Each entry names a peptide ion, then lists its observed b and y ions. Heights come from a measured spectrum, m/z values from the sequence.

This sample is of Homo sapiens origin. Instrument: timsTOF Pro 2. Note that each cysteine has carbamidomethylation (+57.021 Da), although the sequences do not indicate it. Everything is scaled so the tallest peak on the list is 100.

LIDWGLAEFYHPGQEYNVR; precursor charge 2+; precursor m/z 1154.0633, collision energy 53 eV
585.303 84 b5
680.336 47 y5
698.387 100 b6
962.469 84 y8
1045.535 68 b9
1099.528 74 y9
1208.599 89 b10
1262.591 26 y10
1345.658 74 b11

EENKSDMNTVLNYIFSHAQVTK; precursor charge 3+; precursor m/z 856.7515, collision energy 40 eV
248.160 63 y2
259.092 41 b2
385.711 45 y7 2+
459.246 93 y8 2+
475.287 21 y4
501.230 49 b4
515.788 48 y9 2+
525.214 66 b9 2+
546.325 26 y5
574.748 69 b10 2+
588.262 31 b5
597.319 53 y10 2+
654.341 76 y11 2+
683.383 60 y6
688.312 41 b12 2+
703.289 40 b6
710.883 58 y12 2+
760.417 35 y13 2+
769.843 37 b13 2+
770.416 41 y7
826.385 41 b14 2+
834.330 6 b7
917.484 41 y8
948.373 36 b8
990.996 63 y17 2+
1030.568 25 y9
1034.512 100 y18 2+
1049.420 42 b9
1111.513 25 b19 2+
1148.489 23 b10
1155.581 32 y20 2+
1161.047 20 b20 2+
1193.631 38 y10
1211.571 32 b21 2+
1261.573 5 b11
1307.674 35 y11
1375.616 23 b12

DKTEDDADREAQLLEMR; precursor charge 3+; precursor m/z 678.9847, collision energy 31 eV
306.159 21 y2
345.177 39 b3
474.219 27 b4
548.286 26 y4
573.308 68 y9 2+
588.244 27 b10 2+
589.246 51 b5
623.763 30 b11 2+
661.370 17 y5
666.340 41 y11 2+
687.792 20 b12 2+
704.273 29 b6
723.854 44 y12 2+
744.334 53 b13 2+
781.367 23 y13 2+
789.429 3 y6
845.889 38 y14 2+
860.466 9 y7
865.397 19 b15 2+
890.337 15 b8
896.413 100 y15 2+
930.918 39 b16 2+
989.508 12 y8
1175.481 6 b10

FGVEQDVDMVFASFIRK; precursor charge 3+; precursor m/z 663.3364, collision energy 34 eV
304.166 63 b3
433.208 65 b4
607.324 79 y10 2+
650.398 100 y5
676.294 25 b6
714.371 85 y12 2+
721.436 30 y6
842.922 61 y14 2+
868.504 20 y7
890.389 68 b8
892.456 31 y15 2+
921.448 28 b16 2+
967.572 45 y8
1120.498 28 b10
1427.735 45 y12

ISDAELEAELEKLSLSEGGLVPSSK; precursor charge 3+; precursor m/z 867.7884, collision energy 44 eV
316.150 79 b3
321.177 66 y3
387.187 54 b4
418.230 32 y4
516.230 46 b5
517.298 26 y5
629.314 81 b6
630.382 43 y6
637.354 61 y13 2+
687.404 68 y7
701.401 35 y14 2+
744.425 100 y8
758.357 55 b7
765.922 66 y15 2+
822.464 77 y16 2+
829.394 73 b8
873.468 48 y9
886.986 61 y17 2+
922.504 34 y18 2+
958.436 34 b9
960.500 69 y10
986.492 69 b19 2+
987.026 79 y19 2+
1043.568 70 y20 2+
1071.520 20 b10
1073.584 43 y11
1108.089 38 y21 2+
1143.607 80 y22 2+
1160.616 35 y12
1200.563 26 b11
1201.121 55 y23 2+
1244.637 56 y24 2+
1273.700 26 y13
1328.658 99 b12
1441.742 23 b13
1528.774 15 b14
1530.837 27 y15